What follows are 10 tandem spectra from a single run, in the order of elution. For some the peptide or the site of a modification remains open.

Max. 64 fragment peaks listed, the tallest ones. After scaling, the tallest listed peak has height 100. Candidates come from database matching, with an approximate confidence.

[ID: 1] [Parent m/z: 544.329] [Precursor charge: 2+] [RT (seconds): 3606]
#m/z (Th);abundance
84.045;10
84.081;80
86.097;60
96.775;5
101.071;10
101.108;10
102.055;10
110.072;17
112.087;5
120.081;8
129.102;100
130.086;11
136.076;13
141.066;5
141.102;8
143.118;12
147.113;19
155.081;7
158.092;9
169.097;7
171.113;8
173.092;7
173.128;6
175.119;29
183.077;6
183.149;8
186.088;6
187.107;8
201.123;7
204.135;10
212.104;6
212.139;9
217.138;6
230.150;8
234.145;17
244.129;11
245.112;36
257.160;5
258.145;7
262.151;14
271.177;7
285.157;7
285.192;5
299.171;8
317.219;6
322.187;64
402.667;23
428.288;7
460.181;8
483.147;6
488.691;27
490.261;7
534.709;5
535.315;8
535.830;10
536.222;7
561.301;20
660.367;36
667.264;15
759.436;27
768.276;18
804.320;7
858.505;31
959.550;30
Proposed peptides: {"KTVVVAVESR": "very strong"}
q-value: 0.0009 | Precursor neutral mass: 1086.643 Da
Peak labels: 175.119 is y1, 262.151 is y2, 490.261 is y4, 561.301 is y5, 660.367 is y6, 759.436 is y7, 858.505 is y8, 959.550 is y9, 230.150 is b2, 428.288 is b4, 158.092 is y1-NH3, 212.139 is b2-H2O, 101.108 is a1, 84.045 is Imm-E-H2O, 84.081 is Imm-K-NH3, 102.055 is Imm-E, 112.087 is Imm-R-NH3

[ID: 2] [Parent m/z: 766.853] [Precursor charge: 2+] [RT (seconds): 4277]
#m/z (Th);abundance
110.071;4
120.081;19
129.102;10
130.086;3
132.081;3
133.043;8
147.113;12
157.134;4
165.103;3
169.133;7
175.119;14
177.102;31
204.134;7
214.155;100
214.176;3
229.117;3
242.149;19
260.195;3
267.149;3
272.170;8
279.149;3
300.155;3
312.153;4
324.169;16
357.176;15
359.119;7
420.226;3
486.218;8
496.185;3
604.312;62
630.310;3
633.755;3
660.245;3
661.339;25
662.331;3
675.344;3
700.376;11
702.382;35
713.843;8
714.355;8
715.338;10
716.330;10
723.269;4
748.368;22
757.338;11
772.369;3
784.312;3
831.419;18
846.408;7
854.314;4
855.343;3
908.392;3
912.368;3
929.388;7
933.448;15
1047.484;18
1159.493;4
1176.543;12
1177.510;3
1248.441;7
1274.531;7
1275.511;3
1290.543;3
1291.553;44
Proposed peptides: {"(cam)-ALDENSNQPSC(cam)LK": "weak"}
Precursor neutral mass: 1531.691 Da
Peak labels: 147.113 is y1, 260.195 is y2, 420.226 is y3, 604.312 is y5, 846.408 is y7, 933.448 is y8, 1047.484 is y9, 1291.553 is y11, 242.149 is b2, 357.176 is b3, 486.218 is b4, 929.388 is b8, 129.102 is y1-H2O, 130.086 is y1-NH3, 714.355 is y6-H2O, 715.338 is y6-NH3, 1159.493 is y10-NH3, 1274.531 is y11-NH3, 784.312 is b7-NH3, 912.368 is b8-NH3, 214.155 is a2, 229.117 is internal-LD, 359.119 is internal-DEN, 133.043 is Imm-C(cam)

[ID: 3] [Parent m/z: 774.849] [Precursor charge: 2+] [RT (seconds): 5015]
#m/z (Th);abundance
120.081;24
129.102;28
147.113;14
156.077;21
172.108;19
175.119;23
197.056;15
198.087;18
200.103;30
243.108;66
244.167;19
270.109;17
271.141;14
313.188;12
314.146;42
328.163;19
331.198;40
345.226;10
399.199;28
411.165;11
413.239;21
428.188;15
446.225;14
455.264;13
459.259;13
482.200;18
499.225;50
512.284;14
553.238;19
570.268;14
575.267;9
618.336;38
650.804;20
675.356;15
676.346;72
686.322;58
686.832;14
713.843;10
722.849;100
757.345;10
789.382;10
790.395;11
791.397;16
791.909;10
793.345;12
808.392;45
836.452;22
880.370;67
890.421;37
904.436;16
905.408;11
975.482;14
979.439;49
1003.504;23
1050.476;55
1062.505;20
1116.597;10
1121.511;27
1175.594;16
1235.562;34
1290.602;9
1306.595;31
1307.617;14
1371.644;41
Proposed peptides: {"(cam)-ANANAAVSSMEDPSK": "weak"}
Precursor neutral mass: 1547.683 Da
Peak labels: 147.113 is y1, 331.198 is y3, 446.225 is y4, 575.267 is y5, 793.345 is y7, 880.370 is y8, 979.439 is y9, 1050.476 is y10, 1121.511 is y11, 1235.562 is y12, 1306.595 is y13, 243.108 is b2, 314.146 is b3, 428.188 is b4, 499.225 is b5, 570.268 is b6, 129.102 is y1-H2O, 313.188 is y3-H2O, 411.165 is b4-NH3, 482.200 is b5-NH3, 553.238 is b6-NH3, 328.163 is internal-ANAA

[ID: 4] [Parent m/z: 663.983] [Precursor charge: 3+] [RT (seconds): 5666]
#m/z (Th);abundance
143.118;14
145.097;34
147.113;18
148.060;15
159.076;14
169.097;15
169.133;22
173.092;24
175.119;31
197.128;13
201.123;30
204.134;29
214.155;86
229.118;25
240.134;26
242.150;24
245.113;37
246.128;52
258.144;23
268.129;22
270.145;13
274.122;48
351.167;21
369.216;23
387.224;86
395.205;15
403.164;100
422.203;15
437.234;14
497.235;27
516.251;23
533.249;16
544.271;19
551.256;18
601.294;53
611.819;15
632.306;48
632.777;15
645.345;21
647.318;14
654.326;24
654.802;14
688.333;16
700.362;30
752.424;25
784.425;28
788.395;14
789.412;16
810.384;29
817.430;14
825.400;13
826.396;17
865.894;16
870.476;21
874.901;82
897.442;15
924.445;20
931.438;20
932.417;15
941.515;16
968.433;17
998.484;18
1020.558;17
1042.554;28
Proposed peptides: {"(cam)-AIEMGRDDLDGKPEQMK": "very weak"}
Precursor neutral mass: 1988.927 Da
Peak labels: 147.113 is y1, 268.129 is y4^2, 632.306 is y5, 817.430 is y7, 810.384 is y14^2, 874.901 is y15^2, 931.438 is y16^2, 242.150 is b2, 865.894 is y15-H2O^2, 214.155 is a2

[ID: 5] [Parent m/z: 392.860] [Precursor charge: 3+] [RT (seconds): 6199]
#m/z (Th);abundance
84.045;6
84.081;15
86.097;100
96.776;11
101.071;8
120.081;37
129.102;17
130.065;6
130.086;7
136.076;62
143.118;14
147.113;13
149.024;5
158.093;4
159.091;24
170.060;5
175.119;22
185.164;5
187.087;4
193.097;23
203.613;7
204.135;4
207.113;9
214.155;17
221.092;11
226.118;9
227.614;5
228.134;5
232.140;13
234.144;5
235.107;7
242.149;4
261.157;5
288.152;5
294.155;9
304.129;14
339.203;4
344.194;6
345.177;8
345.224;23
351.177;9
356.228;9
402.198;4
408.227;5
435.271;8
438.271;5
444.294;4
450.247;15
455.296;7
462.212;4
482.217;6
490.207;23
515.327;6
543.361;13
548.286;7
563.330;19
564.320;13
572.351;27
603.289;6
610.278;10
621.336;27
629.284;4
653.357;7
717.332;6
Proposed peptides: {"(cam)-VHGMFWQSK": "weak", "VH(cam)GMFWQSK": "very weak"}
The site of the modification is ambiguous.
Precursor neutral mass: 1175.558 Da
Peak labels, assuming the first: 147.113 is y1, 234.144 is y2, 548.286 is y4, 294.155 is b2, 351.177 is b3, 482.217 is b4, 629.284 is b5, 130.086 is y1-NH3, 344.194 is y3-H2O, 345.177 is y3-NH3, 129.102 is a1, 84.045 is Imm-Q-NH3, 84.081 is Imm-K-NH3, 101.071 is Imm-Q, 120.081 is Imm-F, 159.091 is Imm-W

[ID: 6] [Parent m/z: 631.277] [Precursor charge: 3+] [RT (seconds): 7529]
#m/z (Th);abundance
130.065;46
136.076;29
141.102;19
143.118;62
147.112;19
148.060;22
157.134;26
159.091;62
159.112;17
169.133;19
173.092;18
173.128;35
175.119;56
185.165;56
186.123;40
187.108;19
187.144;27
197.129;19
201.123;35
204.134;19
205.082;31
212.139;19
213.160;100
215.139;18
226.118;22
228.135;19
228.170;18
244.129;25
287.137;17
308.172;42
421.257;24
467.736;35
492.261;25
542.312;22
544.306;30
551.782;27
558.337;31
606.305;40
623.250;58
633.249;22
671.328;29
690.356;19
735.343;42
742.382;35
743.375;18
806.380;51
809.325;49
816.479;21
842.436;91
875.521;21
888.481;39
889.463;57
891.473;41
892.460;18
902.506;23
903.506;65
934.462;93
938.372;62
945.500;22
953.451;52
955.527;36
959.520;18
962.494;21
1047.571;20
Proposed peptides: {"AHGNENWEFAENGLM(ox)R picked at isotope +1": "very strong"}
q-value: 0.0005 | Precursor neutral mass: 1890.809 Da (M+1 peak)
Peak labels: 175.119 is y1, 492.261 is y4, 606.305 is y5, 735.343 is y6, 806.380 is y7, 953.451 is y8, 623.250 is b6, 809.325 is b7, 938.372 is b8, 742.382 is y7-CH4SO, 159.091 is Imm-W

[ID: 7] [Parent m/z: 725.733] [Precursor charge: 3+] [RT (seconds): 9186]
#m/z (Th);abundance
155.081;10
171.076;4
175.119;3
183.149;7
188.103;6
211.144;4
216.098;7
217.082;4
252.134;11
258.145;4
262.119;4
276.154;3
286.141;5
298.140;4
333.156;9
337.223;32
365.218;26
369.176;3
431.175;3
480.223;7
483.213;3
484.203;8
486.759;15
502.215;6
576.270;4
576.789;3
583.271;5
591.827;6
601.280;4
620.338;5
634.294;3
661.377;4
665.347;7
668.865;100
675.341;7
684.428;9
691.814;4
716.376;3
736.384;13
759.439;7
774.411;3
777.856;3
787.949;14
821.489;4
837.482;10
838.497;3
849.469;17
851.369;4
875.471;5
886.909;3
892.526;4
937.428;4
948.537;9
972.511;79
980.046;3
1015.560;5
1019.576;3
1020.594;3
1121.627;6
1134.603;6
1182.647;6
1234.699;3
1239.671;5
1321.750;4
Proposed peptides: {"NTN(deam)GIVGPVSLTQAHPVLVEK picked at isotope +1": "strong"}
Precursor neutral mass: 2174.177 Da (M+1 peak)
Peak labels: 276.154 is y2, 684.428 is y6, 821.489 is y7, 892.526 is y8, 1020.594 is y9, 1121.627 is y10, 1321.750 is y12, 661.377 is y12^2, 759.439 is y14^2, 787.949 is y15^2, 837.482 is y16^2, 980.046 is y19^2, 216.098 is b2, 258.145 is y2-H2O, 483.213 is b5-H2O, 484.203 is b5-NH3, 583.271 is b6-NH3, 188.103 is a2

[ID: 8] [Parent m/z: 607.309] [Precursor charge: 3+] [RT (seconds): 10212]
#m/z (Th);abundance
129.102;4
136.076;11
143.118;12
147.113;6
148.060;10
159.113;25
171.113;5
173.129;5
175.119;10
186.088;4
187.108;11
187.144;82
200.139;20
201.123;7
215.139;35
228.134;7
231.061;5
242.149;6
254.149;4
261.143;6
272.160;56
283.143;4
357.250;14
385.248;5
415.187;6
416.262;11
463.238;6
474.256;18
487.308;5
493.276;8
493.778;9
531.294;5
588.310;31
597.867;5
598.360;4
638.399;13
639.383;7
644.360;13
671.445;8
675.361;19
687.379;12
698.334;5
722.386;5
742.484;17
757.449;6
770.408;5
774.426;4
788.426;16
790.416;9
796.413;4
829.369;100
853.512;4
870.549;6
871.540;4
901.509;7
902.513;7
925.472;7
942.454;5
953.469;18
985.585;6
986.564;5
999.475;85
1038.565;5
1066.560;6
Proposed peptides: {"FEAGTPAIGEAVGMGAAIR picked at isotope +2": "weak"}
Precursor neutral mass: 1818.905 Da (M+2 peak)
Peak labels: 175.119 is y1, 487.308 is y5, 675.361 is y7, 774.426 is y8

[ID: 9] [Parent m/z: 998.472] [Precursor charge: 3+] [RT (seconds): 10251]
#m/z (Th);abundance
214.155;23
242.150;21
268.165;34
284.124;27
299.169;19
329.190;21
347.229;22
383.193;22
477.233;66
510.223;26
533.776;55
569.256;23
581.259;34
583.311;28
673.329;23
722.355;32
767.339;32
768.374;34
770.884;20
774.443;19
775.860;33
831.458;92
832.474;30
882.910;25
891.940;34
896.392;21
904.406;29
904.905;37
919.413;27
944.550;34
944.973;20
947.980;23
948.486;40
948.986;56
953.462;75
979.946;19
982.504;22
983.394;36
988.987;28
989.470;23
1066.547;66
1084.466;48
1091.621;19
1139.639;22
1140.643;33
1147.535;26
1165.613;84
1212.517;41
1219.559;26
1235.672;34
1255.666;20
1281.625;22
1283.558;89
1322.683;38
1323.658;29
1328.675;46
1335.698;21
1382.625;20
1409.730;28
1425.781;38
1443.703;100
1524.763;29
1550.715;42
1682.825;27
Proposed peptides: {"(cam)-ALGGHFQGQLVYDPAVAQTSEWADM(ox)TK": "very weak", "ALGGH(cam)FQGQLVYDPAVAQTSEWADM(ox)TK": "very weak"}
The site of the modification is ambiguous.
Precursor neutral mass: 2992.394 Da
Peak labels, assuming the first: 510.223 is y4, 581.259 is y5, 767.339 is y6, 1084.466 is y9, 1212.517 is y10, 1283.558 is y11, 1382.625 is y12, 1550.715 is y14, 775.860 is y14^2, 242.150 is b2, 299.169 is b3, 768.374 is b7, 953.462 is b9, 477.233 is b9^2, 1066.547 is b10, 533.776 is b10^2, 1165.613 is b11, 583.311 is b11^2, 1328.675 is b12, 1443.703 is b13, 722.355 is b13^2, 770.884 is b14^2, 919.413 is y8-CH4SO, 1219.559 is y11-CH4SO, 214.155 is a2, 268.165 is internal-PAV, 284.124 is internal-DPA, 383.193 is internal-DPAV

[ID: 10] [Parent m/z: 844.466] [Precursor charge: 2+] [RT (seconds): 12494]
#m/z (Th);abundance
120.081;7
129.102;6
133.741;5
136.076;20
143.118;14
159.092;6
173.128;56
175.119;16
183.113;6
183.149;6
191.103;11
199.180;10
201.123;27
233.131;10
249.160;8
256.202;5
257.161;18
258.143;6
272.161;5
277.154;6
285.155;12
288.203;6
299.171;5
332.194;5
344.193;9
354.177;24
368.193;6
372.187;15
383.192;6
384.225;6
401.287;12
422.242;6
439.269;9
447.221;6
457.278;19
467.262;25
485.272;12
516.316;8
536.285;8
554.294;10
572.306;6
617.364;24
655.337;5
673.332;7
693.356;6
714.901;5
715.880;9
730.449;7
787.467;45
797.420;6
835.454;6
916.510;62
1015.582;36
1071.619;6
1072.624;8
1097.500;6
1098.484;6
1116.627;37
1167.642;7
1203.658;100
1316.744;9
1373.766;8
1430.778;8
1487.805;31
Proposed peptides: {"TVGGGISTVEGITDLLR": "very strong"}
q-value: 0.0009 | Precursor neutral mass: 1686.917 Da
Peak labels: 175.119 is y1, 288.203 is y2, 401.287 is y3, 516.316 is y4, 617.364 is y5, 730.449 is y6, 787.467 is y7, 916.510 is y8, 1015.582 is y9, 1116.627 is y10, 1203.658 is y11, 1316.744 is y12, 1373.766 is y13, 1430.778 is y14, 1487.805 is y15, 201.123 is b2, 258.143 is b3, 372.187 is b5, 485.272 is b6, 572.306 is b7, 183.113 is b2-H2O, 354.177 is b5-H2O, 467.262 is b6-H2O, 554.294 is b7-H2O, 655.337 is b8-H2O, 173.128 is a2, 344.193 is a5, 457.278 is a6, 835.454 is p-H2O^2, 272.161 is internal-GIT, 285.155 is internal-GGGI

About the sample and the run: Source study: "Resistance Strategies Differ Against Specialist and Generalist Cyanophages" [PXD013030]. The sample: organism: Synechococcus; treatment: cyanophage infection. The proteins underwent trypsin digestion. The measurements used Q Exactive as the mass spectrometer and HCD for fragmentation.